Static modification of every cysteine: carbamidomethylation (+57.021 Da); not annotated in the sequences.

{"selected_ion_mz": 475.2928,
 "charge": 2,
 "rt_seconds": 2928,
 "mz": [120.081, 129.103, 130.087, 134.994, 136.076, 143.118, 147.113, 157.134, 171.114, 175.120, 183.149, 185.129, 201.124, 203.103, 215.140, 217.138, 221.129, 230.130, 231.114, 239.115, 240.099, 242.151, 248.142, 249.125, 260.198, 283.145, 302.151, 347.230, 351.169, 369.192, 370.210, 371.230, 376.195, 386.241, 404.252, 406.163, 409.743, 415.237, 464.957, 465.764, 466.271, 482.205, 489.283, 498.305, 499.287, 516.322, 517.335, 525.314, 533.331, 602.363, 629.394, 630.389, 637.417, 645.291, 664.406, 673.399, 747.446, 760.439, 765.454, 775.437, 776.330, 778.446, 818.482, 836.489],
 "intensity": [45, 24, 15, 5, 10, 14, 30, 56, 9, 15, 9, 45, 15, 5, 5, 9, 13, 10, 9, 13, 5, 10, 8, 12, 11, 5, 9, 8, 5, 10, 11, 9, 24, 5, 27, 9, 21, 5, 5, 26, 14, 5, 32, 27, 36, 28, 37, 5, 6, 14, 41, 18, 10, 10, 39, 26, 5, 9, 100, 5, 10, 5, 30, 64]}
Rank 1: IATFLGTVK - high
Modified residues: none | Molecular formula: C45H76N10O12 | Monoisotopic mass: 948.5644 Da | Mass error: +7.0 ppm | Backbone bonds with an ion: 7 of 8 | Taxon: Homo sapiens
Identified fragments: {"765.45": "y7", "836.49": "y8", "157.13": "a2", "185.13": "b2", "120.08": "immonium F", "664.41": "y6", "517.34": "y5", "818.48": "y8-H2O", "147.11": "y1", "404.25": "y4", "129.10": "y1-H2O", "409.74": "y8-H2O++", "130.09": "y1-NH3", "201.12": "int. TV", "143.12": "int. LG-CO", "221.13": "int. TF-CO", "249.13": "int. TF", "231.11": "int. TF-H2O", "371.23": "int. LGTV", "171.11": "int. LG", "347.23": "y3", "415.24": "b4-H2O", "747.45": "y7-H2O", "386.24": "y4-H2O"}

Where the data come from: The material is from Homo sapiens. Note that fragmentation was by HCD.